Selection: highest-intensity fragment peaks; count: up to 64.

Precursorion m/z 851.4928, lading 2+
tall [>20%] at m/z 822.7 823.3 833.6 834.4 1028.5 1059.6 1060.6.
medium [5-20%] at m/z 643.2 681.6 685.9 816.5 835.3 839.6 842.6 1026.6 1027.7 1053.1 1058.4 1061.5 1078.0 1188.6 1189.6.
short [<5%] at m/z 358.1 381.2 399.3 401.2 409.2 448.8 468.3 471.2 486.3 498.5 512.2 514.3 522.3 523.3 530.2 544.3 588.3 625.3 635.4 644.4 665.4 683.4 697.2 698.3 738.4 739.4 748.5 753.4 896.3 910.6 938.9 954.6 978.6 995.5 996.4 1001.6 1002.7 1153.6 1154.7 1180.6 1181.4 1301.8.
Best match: LGDDLEPTLLLLLDR[+6.0201] (99%)
PTMs: a heavy SILAC label on R15; Monoisotopic mass: 1700.9656 Da; Backbone bonds with an ion: 7 of 14; Source protein: Cullin-associated NEDD8-dissociated protein 2 (CAND2, O75155); Protein positions: 606-620; Organism: Homo sapiens; Neutral mass: 1700.971 Da; Order not fixed by the main ion series: L1-D4, P7-L9, L13-R15
Assignments:
b4: 401.2
y3: 409.2
b5: 514.3
y4: 522.3
b6-H2O: 625.3
y5: 635.4
b6: 643.2
b6 iso1: 644.4
y6: 748.5
b8-H2O: 823.3
precursor-H2O++: 842.6
y9: 1059.6
y9 iso1: 1060.6
b11: 1180.6
b11 iso1: 1181.4
y10: 1188.6
y10 iso1: 1189.6
y11: 1301.8

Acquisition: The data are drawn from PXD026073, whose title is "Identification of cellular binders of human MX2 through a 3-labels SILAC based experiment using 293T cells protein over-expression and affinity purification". Derived from Homo sapiens. Sample conditions: strain: 293T; material: cell lysate; extract: streptavidin affinity purification. Proteolysis: trypsin. Instrument | LTQ Orbitrap Velos. Fragments were measured at unit resolution, so match them within 0.5 m/z.